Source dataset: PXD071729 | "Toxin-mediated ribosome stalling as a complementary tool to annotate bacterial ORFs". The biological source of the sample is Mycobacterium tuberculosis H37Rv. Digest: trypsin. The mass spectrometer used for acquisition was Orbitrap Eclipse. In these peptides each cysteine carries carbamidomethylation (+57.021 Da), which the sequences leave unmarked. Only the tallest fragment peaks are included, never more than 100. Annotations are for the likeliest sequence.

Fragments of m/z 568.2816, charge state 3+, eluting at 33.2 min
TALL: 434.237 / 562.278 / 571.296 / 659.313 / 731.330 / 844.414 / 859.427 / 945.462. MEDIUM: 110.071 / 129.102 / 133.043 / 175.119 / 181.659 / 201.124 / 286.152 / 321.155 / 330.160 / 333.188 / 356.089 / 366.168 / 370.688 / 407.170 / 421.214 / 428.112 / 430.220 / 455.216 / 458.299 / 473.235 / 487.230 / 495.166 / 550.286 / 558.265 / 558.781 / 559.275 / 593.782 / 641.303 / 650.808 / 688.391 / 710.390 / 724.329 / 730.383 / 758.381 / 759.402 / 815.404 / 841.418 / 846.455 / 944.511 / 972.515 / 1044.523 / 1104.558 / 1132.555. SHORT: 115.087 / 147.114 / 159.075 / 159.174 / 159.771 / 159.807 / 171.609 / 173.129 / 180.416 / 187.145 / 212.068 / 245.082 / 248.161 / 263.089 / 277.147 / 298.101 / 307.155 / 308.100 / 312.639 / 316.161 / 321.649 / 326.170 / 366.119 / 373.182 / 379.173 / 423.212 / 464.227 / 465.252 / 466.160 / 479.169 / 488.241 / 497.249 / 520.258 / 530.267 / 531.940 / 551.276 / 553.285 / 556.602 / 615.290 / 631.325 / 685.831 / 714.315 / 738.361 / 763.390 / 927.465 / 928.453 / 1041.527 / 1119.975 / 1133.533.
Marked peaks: 110.071 = imm H; 133.043 = imm C(cam); 173.129 = int. TV-CO; 175.119 = y1; 201.124 = int. TV; 277.147 = y5-H2O²⁺; 286.152 = y5²⁺; 298.101 = int. CH; 316.161 = y3-NH3; 321.155 = b6-H2O²⁺; 321.649 = b6-NH3²⁺; 330.160 = b6²⁺; 333.188 = y3; 366.168 = y6²⁺; 370.688 = b7-H2O²⁺; 373.182 = b3; 421.214 = b8-H2O²⁺; 430.220 = b8²⁺; 434.237 = y4; 464.227 = y8-H2O²⁺; 473.235 = y8²⁺; 487.230 = b4; 530.267 = a5; 553.285 = y5-H2O; 558.265 = b5; 562.278 = precursor-H2O³⁺; 571.296 = y5; 641.303 = b6-H2O; 659.313 = b6; 685.831 = b12²⁺; 730.383 = a7; 731.330 = y6; 758.381 = b7; 841.418 = b8-H2O; 844.414 = y7; 859.427 = b8; 945.462 = y8; 972.515 = b9; 1044.523 = y9; 1104.558 = a10; 1132.555 = b10
Peptide: RSENATVTLCHTGTR
Assignment confidence: very high, 99%
PTMs: only the fixed ones
Calculated monoisotopic mass: 1701.8217 Da
Intensity explained: 65%
Cleavages seen: 11 of 14
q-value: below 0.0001
Source protein: Bifunctional protein FolD (folD, P9WG81)
Organism: Mycobacterium tuberculosis
Neutral mass: 1701.823 Da
Order taken from the database: R1-E3, G13-T14